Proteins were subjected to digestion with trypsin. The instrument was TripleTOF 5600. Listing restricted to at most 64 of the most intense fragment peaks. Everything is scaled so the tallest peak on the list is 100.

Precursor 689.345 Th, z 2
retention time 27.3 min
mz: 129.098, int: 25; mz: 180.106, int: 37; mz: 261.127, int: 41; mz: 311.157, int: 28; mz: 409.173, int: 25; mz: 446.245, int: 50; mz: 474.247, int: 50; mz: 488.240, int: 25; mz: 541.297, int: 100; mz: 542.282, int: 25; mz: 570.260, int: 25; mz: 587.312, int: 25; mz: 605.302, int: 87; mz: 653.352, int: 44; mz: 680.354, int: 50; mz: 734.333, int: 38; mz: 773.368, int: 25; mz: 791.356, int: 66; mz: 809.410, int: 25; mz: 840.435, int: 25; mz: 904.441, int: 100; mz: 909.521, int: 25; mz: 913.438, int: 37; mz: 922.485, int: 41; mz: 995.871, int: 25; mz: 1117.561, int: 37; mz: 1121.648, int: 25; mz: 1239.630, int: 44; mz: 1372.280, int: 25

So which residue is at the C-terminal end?
K = lysine.

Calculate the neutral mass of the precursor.
1376.675 Da. Working: subtract the proton mass 1.00728 from the m/z, then multiply by 2.

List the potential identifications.
IM(+15.99)NVLGEPVDM(+15.99)K (prob. 0.99)

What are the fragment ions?
261.127 = b2, 409.173 = y3, 474.247 = b4, 541.297 = y5-CH4SO, 587.312 = b5, 605.302 = y5, 734.333 = y6, 791.356 = y7, 904.441 = y8, 1117.561 = y10